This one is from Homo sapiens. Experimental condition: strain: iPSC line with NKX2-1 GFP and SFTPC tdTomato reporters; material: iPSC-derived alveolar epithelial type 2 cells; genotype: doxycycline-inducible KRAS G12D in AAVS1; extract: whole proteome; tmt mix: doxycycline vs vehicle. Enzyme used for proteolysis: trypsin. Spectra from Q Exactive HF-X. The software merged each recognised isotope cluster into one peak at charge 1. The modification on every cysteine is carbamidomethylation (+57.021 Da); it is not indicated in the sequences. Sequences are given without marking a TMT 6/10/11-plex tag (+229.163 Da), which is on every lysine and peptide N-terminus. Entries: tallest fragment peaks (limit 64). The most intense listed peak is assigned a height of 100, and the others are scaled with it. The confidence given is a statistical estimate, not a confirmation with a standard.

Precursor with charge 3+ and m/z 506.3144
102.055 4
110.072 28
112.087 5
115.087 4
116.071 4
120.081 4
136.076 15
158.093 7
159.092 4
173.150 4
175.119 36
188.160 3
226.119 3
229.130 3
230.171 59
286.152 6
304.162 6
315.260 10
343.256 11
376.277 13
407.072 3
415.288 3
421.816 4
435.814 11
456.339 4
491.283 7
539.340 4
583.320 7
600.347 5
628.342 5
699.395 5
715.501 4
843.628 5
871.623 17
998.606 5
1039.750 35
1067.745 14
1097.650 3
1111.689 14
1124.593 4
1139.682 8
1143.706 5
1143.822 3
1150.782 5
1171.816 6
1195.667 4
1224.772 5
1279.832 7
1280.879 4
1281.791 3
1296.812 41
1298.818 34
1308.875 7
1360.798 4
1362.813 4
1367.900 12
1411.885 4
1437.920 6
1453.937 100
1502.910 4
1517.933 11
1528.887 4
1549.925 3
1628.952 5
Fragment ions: [(175.119, "y1 +R"), (304.162, "y2 +E"), (343.256, "b1 +I"), (456.339, "b2 +L"), (435.814, "b4(2+) +GK"), (158.093, "y1-NH3"), (286.152, "y2-H2O"), (583.320, "y5-CH4SO"), (315.260, "a1"), (102.055, "imm(E)"), (112.087, "imm(R-NH3)"), (230.171, "intact tag")]
Candidates:
- ILGKPVM[Oxidation]ER - 90%
Modified residues: oxidation on M7
Calculated mass: 1515.9213 Da
Precursor error: +0.1 ppm
Matched intensity: 25%
Bond coverage: 5 of 8
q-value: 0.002
Source protein: Guanidinoacetate N-methyltransferase (GAMT, Q14353)
Residues: 36-44
Residues whose order the peaks leave open: G3-K4, P5-M7